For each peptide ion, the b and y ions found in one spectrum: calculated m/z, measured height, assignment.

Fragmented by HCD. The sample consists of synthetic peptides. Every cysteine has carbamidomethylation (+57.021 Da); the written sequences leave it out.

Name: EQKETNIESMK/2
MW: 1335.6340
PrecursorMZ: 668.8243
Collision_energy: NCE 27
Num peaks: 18
147.113 270 y1+
258.108 320 b2+
278.153 150 y2+
365.185 490 y3+
386.203 30 b3+
494.228 300 y4+
515.246 110 b4+
540.274 849 y9++
604.303 350 y10++
607.312 130 y5+
616.294 20 b5+
721.355 240 y6+
822.403 719 y7+
951.445 999 y8+
972.463 30 b8+
1059.495 30 b9+
1079.540 699 y9+
1190.536 30 b10+

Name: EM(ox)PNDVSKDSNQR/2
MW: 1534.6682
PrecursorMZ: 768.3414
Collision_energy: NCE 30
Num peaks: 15
175.119 20 y1+
277.085 100 b2+
504.252 100 y4+
524.755 20 y9++
581.776 30 y10++
619.279 70 y5+
630.302 999 y11++
702.276 20 b6+
703.820 60 y12++
747.374 40 y6+
834.406 200 y7+
933.475 110 y8+
1048.502 50 y9+
1162.545 20 y10+
1259.597 270 y11+

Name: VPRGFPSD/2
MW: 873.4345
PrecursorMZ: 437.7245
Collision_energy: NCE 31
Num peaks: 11
134.045 180 y1+
221.077 50 y2+
279.163 30 b5++
318.130 140 y3+
327.690 40 b6++
353.230 30 b3+
410.251 70 b4+
557.319 999 b5+
678.321 50 y6+
741.404 100 b7+
775.373 400 y7+

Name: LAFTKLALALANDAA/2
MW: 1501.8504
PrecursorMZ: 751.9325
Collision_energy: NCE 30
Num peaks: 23
161.092 120 y2+
185.128 410 b2+
276.119 100 y3+
332.197 80 b3+
390.162 140 y4+
429.776 60 b8++
433.245 120 b4+
461.199 120 y5+
465.295 230 b9++
521.837 180 b10++
557.355 60 b11++
561.340 140 b5+
574.283 120 y6+
614.377 50 b12++
645.320 90 y7+
671.890 220 b13++
674.424 310 b6+
745.461 549 b7+
858.545 569 b8+
929.582 999 b9+
1042.666 410 b10+
1070.620 50 y11+
1113.703 210 b11+

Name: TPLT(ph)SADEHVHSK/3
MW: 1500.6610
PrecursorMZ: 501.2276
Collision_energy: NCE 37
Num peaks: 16
147.113 999 y1+
199.108 260 b2+
234.145 659 y2+
304.169 220 y5++
312.192 150 b3+
368.690 100 y6++
371.204 859 y3+
426.204 130 y7++
461.723 230 y8++
470.272 539 y4+
505.239 500 y9++
607.331 410 y5+
736.374 320 y6+
851.401 410 y7+
922.438 340 y8+
1009.470 450 y9+

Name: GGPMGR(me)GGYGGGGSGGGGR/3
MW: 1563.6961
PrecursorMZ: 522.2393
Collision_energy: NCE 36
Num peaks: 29
115.050 140 b2+
173.595 10 y4++
175.119 80 y1+
202.106 10 y5++
212.103 250 b3+
245.622 20 y6++
289.162 60 y3+
346.183 220 y4+
403.205 579 y5+
452.708 20 b10++
490.237 280 y6+
547.258 240 y7+
570.282 70 b6+
583.276 20 y14++
604.280 230 y8+
611.787 999 y15++
627.303 20 b7+
661.301 200 y9+
677.307 999 y16++
684.325 50 b8+
718.323 290 y10+
725.834 260 y17++
847.388 140 b9+
881.386 20 y11+
904.409 80 b10+
961.431 70 b11+
995.429 70 y13+
1018.452 40 b12+
1075.474 20 b13+

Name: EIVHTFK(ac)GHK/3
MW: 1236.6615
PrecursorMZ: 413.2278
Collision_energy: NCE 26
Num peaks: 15
147.113 120 y1+
171.100 20 y3++
256.153 70 y4++
284.172 70 y2+
329.687 70 y5++
341.193 380 y3+
380.211 200 y6++
448.741 999 y7++
449.245 310 b7++
498.275 749 y8++
511.299 320 y4+
546.285 200 b9++
554.817 70 y9++
658.367 150 y5+
759.415 400 y6+

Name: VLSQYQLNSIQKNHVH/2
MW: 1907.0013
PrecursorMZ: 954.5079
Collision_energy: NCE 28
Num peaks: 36
156.077 969 y1+
213.160 430 b2+
255.145 440 y2+
300.192 90 b3+
392.204 270 y3+
428.250 200 b4+
506.247 320 y4+
591.314 250 b5+
595.325 20 y10++
634.342 320 y5+
659.355 100 y11++
719.372 260 b6+
740.886 290 y12++
758.910 40 b13++
762.401 370 y6+
804.916 380 y13++
827.439 989 b14++
832.456 160 b7+
848.432 999 y14++
875.485 160 y7+
876.973 869 b15++
904.974 230 y15++
946.499 729 b8+
962.517 420 y8+
1033.531 80 b9+
1076.560 679 y9+
1146.615 60 b10+
1189.644 559 y10+
1274.674 50 b11+
1317.702 260 y11+
1402.769 30 b12+
1480.766 250 y12+
1516.812 100 b13+
1653.871 120 b14+
1695.856 70 y14+
1752.939 100 b15+

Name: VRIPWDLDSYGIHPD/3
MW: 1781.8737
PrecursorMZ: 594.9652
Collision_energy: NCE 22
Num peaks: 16
134.045 300 y1+
231.098 749 y2+
351.166 150 y6++
368.156 190 y3+
369.261 200 b3+
384.214 340 b6++
394.682 150 y7++
440.756 330 b7++
481.241 190 y4+
498.269 300 b8++
538.262 999 y5+
541.785 350 b9++
701.325 410 y6+
767.420 999 b6+
788.357 420 y7+
903.384 599 y8+

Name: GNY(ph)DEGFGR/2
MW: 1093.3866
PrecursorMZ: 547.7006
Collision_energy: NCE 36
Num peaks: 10
172.072 300 b2+
175.119 210 y1+
232.140 539 y2+
379.209 220 y3+
415.101 150 b3+
436.230 999 y4+
530.128 40 b4+
565.273 709 y5+
680.300 539 y6+
923.329 420 y7+

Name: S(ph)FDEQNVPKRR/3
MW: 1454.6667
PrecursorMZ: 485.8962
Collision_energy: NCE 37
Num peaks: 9
175.119 569 y1+
278.688 130 y4++
328.222 60 y5++
385.243 140 y6++
449.272 350 y7++
513.794 809 y8++
556.368 170 y4+
571.307 999 y9++
644.841 230 y10++

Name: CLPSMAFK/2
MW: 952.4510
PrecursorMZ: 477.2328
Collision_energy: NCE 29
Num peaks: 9
147.113 30 y1+
274.122 140 b2+
294.181 70 y2+
340.675 110 y6++
365.218 50 y3+
496.259 50 y4+
583.291 70 y5+
680.344 999 y6+
793.428 20 y7+